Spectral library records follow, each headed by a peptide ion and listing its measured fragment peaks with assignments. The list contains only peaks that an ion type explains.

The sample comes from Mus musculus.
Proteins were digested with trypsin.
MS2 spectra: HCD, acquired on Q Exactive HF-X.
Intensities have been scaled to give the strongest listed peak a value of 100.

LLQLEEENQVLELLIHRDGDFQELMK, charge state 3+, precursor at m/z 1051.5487
227.175|43 [b2] 242.150|43 [int. LQ] 355.234|100 [b3] 468.317|17 [b4] 688.325|12 [y11++] 744.863|11 [y12++] 795.407|32 [y6] 801.406|11 [y13++]
857.947|22 [y14++] 967.452|18 [y8] 970.489|65 [y16-NH3++] 979.012|38 [y16++] 1028.553|25 [y17++] 1084.045|13 [y18-NH3++] 1084.552|18 [y18-NH3++ M+1] 1092.581|25 [y18++]
1149.603|50 [y19++] 1205.603|25 [y20-NH3++] 1214.130|45 [y20++] 1238.594|16 [y10] 1269.613|16 [y21-H2O++] 1270.134|27 [y21-NH3++] 1278.645|70 [y21++] 1334.174|26 [y22-H2O++]
1334.653|36 [y22-NH3++] 1343.152|96 [y22++] 1375.627|28 [y11] 1399.694|82 [y23++] 1455.212|30 [y24-NH3++] 1463.712|17 [y24++] 1488.729|18 [y12]
Conf.: 0.99

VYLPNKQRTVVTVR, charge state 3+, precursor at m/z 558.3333
136.076|24 [Imm-Y] 175.119|6 [y1] 235.144|33 [a2] 263.139|31 [b2] 376.222|2 [b3] 433.260|14 [y11+++] 470.955|8 [y12+++] 479.790|2 [y8++]
543.845|3 [y9++] 600.864|6 [y10++] 640.876|10 [b11-H2O++] 649.388|100 [y11++] 697.423|3 [y12-NH3++] 705.930|44 [y12++] 787.462|25 [y13++]
Conf.: 0.99